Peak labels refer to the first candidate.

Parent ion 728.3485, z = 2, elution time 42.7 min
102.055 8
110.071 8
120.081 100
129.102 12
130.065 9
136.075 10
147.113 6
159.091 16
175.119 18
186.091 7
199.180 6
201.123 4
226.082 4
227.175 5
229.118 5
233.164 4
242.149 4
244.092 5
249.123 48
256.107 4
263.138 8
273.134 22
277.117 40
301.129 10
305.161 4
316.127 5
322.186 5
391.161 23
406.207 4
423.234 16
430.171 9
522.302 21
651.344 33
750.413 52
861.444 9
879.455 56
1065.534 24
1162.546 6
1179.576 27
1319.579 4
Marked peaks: 102.055 imm(E), 120.081 imm(F), 159.091 imm(W), 175.119 y_1, 201.123 internal-VT, 226.082 internal-EN-18, 229.118 internal-EV, 244.092 internal-EN, 249.123 a_2, 273.134 internal-NW-28, 277.117 b_2, 301.129 internal-NW, 305.161 y_2-17, 316.127 internal-WE, 322.186 y_2, 391.161 b_3, 406.207 y_3-17, 423.234 y_3, 430.171 internal-ENW, 522.302 y_4, 651.344 y_5, 750.413 y_6, 861.444 y_7-18, 879.455 y_7, 1065.534 y_8, 1162.546 y_9-17, 1179.576 y_9
Interpretation: FENWEVEVTFR
Reliability: 99%
Chemical formula: C68H94N16O20
Cleavages seen: 9 of 10
Neutral mass: 1454.682 Da

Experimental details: The sample comes from Homo sapiens. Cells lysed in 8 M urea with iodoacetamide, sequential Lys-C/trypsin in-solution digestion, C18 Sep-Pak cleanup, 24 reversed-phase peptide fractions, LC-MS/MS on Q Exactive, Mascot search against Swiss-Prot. Conditions of this sample: run type: fraction series; strain: HCCLM3; material: cells; health: hepatocellular carcinoma; method: Q Exactive, data-dependent LC-MS/MS. Fragmentation technique: HCD.